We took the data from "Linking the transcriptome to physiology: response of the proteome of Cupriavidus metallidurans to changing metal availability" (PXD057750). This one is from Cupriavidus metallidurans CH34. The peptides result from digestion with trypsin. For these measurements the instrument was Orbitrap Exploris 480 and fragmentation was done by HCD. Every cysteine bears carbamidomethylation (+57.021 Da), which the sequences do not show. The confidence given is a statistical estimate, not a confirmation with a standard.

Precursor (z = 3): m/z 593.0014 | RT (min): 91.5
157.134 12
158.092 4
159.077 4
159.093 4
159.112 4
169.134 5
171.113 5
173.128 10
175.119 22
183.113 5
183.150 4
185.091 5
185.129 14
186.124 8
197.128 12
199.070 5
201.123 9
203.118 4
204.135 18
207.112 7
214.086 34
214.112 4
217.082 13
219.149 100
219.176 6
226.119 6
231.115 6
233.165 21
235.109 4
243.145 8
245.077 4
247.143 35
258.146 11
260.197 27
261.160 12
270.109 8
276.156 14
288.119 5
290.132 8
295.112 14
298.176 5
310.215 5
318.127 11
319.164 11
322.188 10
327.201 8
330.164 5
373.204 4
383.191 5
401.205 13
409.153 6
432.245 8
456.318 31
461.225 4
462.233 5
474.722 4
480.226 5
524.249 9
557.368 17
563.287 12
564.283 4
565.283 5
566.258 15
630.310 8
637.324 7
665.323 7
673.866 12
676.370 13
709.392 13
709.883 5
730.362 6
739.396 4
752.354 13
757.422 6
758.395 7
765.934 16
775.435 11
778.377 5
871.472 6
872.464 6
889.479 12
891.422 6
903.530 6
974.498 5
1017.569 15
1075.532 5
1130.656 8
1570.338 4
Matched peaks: 260.20 is y2; 456.32 is y4; 557.37 is y5; 775.44 is y6; 903.53 is y7; 1017.57 is y8; 1130.66 is y9; 673.87 is y11 2+; 709.39 is y12 2+; 765.93 is y13 2+; 247.14 is b2; 709.88 is b12 2+; 757.42 is y6-H2O; 758.40 is y6-NH3; 219.15 is a2; 270.11 is ASE-H2O internal; 288.12 is ASE internal; 298.18 is TPV internal; 310.22 is PVI internal; 330.16 is SEI internal; 401.21 is LASE internal; 159.09 is immonium W
Call: VFLASEINKW[Dioxidation]TPVIK - strong
Formula: C84H133N19O23; Explained intensity: 39%; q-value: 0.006; From protein: Extra-cytoplasmic Solute Receptor (bug, Q1LS60); Taxon: Cupriavidus metallidurans; Measured neutral mass: 1775.982 Da; Order not fixed by the main ion series: V1-F2, S5-E6, I14-K15